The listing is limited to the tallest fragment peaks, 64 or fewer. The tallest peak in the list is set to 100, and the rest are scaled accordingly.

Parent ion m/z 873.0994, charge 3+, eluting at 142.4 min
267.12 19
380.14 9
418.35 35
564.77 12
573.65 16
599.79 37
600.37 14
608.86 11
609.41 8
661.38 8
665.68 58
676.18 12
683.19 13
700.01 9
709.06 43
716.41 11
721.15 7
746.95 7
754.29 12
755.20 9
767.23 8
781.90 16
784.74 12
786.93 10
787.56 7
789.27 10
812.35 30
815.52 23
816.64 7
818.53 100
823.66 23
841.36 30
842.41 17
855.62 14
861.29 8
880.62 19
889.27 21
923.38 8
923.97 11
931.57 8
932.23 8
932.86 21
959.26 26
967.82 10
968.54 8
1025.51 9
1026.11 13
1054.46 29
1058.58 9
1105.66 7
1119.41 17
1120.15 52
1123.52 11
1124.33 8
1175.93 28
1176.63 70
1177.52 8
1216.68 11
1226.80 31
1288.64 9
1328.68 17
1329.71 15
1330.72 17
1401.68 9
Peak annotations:
  267.12 y(2)
  380.14 y(3)
  418.35 b(1)
  665.68 b(10)++
  683.19 y(6)
  700.01 b(11)-H2O++
  709.06 b(11)++
  716.41 b(4)
  754.29 y(7)
  787.56 a(5)
  789.27 b(12)++
  815.52 b(5)
  816.64 b(5) isotope
  823.66 b(13)-H2O++
  841.36 y(8)
  842.41 y(8) isotope
  889.27 b(14)++
  932.86 b(15)++
  959.26 b(16)-H2O++
  1025.51 b(17)++
  1054.46 b(18)++
  1058.58 b(7)
  1119.41 b(19)++
  1216.68 b(9)
  1226.80 b(21)++
  1288.64 y(12)
  1401.68 y(13)
Likeliest peptide: (tmtpro)-LPSNVDQSALSC(cam)SLSADGMLTF (high)
Mods: a TMTpro tag on the N-terminus and carbamidomethylation on C12
Elemental formula: C105[13C]7H182N26[15N]2O39S2
Calculated monoisotopic mass: 2616.2736 Da
Precursor mass error: +1.1 ppm
Share of listed intensity explained: 44%
Bonds covered: 16 of 21
Protein: Alpha-crystallin A chain (Cryaa, P24622)
Observed mass: 2616.276 Da
Order taken from the database: P2-N4, D6-Q7, S8-A9, S13-L14

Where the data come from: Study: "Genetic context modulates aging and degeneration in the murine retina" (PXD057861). Organism(s): Mus musculus. Protease: trypsin. Acquisition: CID on Orbitrap Eclipse. Low-resolution MS/MS; allow 0.5 m/z on fragment masses.